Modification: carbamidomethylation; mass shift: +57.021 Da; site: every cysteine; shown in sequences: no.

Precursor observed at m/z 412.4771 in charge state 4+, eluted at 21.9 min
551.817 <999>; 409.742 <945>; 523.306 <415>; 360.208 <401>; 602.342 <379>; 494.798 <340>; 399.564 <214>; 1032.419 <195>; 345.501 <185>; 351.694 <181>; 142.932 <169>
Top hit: APQFTGGGIVHGPRPR
P(correct): 90%
Not ruled out: n/a
Modified residues: none; Calculated monoisotopic mass: 1645.8801 Da; Mass error: -0.5 ppm; Intensity explained: 83%; Backbone bonds with an ion: 6 of 15; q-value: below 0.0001; Protein's organism: Ferrimicrobium acidiphilum; Observed mass: 1645.879 Da
Ion assignments:
ion	m/z
y6++	360.208
y7++	409.742
y9++	494.798
y10++	523.306
y11++	551.817
y12++	602.342
y6-NH3++	351.694

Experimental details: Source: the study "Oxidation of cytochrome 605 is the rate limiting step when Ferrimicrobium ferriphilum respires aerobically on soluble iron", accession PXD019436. Organism(s): Ferrimicrobium acidiphilum DSM 19497. Recorded for this sample: strain: DSM 19497; material: cells. Enzyme: trypsin. Fragmentation by HCD; spectra measured on Orbitrap Fusion.